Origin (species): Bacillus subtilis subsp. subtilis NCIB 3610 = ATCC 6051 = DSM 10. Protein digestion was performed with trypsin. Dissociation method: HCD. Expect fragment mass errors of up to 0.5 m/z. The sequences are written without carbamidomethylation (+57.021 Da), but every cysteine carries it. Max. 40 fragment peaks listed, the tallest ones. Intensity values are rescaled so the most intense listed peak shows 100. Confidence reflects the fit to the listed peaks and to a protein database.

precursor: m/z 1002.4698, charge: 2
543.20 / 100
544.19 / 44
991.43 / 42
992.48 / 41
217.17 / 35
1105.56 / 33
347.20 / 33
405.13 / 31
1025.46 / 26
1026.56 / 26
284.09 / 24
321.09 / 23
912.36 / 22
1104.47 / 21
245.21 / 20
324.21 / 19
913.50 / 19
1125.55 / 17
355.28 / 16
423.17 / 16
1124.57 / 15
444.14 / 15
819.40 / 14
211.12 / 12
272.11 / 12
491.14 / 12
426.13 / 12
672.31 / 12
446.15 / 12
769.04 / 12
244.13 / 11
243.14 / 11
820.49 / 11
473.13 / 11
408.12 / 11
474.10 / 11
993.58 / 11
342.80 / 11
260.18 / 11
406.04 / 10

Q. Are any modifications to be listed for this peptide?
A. No, nothing to report.

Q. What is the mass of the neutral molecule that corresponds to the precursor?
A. Neutral mass: 2002.925 Da; formula: (m/z − 1.00728) × 2.

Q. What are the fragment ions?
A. y(2) = 260.18; y(3) = 347.20; y(4) = 446.15; y(5) = 543.20; y(6) = 672.31; y(7) = 819.40; y(9) = 991.43; y(10) = 1104.47; b(2) = 245.21; b(3) = 405.13; y(2)-NH3 = 243.14; a(2) = 217.17; b(3) M+1 = 406.04; y(5) M+1 = 544.19

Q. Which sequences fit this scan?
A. MLCCSTFLGDFEPVSIK
Estimated confidence: 0.99

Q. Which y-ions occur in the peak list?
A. y2, y3, y4, y5, y6, y7, y9 and y10.

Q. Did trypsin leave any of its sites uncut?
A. Zero.

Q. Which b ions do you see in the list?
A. b2 and b3.

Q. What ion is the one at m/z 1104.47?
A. m/z 1104.47 is identified as y(10), representing the last 10 residues (LGDFEPVSIK), charge 1+.